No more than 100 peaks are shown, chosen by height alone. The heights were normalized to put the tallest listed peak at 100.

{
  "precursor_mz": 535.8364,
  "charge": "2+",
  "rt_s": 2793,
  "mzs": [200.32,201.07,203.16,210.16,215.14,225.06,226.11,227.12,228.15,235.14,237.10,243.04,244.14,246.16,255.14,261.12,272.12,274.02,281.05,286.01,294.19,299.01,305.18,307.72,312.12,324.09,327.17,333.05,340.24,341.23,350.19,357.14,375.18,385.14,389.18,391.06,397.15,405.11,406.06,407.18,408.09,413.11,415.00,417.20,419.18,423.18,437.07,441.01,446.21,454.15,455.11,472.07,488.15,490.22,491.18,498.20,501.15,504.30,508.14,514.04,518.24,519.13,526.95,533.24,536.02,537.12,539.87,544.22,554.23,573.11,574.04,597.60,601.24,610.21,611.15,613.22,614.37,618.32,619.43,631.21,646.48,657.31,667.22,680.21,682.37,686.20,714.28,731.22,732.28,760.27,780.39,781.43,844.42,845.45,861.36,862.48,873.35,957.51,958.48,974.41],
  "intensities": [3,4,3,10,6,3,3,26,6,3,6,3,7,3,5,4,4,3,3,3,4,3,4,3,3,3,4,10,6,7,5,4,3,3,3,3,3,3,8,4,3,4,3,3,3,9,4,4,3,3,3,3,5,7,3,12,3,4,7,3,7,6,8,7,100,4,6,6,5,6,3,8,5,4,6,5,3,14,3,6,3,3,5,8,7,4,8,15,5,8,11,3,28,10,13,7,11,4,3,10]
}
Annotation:
244.14,y2 +PK
391.06,y3 +M(+15.99)
504.30,y4 +L
618.32,y5 +N
731.22,y6 +L
844.42,y7 +I
423.18,y7^2
957.51,y8 +I
227.12,b2 +II
340.24,b3 +I
601.24,y5-NH3
714.28,y6-NH3
312.12,a3
526.95,precursor-H2O^2
619.43,y5 13C
732.28,y6 13C
845.45,y7 13C
Possible identities: {"IIILNLM(+15.99)PK": "very strong, 99%"}
Explained intensity: 24%
Backbone bonds with an ion: 7 of 8
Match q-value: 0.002
Neutral mass: 1069.658 Da

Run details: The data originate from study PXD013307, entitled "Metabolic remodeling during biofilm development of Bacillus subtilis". The sample was taken from Bacillus subtilis subsp. subtilis NCIB 3610 = ATCC 6051 = DSM 10. Experimental condition: strain: NCIB 3610; material: pellicle biofilm cells; time: 28 h. Digestion enzyme: trypsin. Ion dissociation was performed by HCD. Fragment tolerance: 0.5 m/z.